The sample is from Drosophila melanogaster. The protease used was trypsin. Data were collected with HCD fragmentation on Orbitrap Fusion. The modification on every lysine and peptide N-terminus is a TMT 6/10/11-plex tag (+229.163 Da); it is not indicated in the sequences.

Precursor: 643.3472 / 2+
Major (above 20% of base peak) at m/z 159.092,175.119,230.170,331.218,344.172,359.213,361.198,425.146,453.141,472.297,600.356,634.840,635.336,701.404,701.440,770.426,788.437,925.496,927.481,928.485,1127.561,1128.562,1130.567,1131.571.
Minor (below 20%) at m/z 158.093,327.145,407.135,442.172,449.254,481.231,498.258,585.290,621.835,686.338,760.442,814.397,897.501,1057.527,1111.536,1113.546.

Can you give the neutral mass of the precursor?
1284.680 Da, found by subtracting 1.00728 from the m/z and multiplying the difference by 2.

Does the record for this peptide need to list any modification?
No, none.

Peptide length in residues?
The peptide is 8 residues long.

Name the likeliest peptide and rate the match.
#1 ELQTSHWR - 0.99

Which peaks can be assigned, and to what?
y1: 175.12
y2: 361.20
y3: 498.26
y4: 585.29
y5: 686.34
y6: 814.40
y7: 927.48
b1: 359.21
b2: 472.30
b3: 600.36
b4: 701.40
b5: 788.44
b6: 925.50
y1-NH3: 158.09
y2-NH3: 344.17
y3-NH3: 481.23
b5-H2O: 770.43
a1: 331.22
a5: 760.44
a6: 897.50
parent-NH3 2+: 634.84
immonium W: 159.09
cleaved tag: 230.17
parent-NH3 2+ 13C: 635.34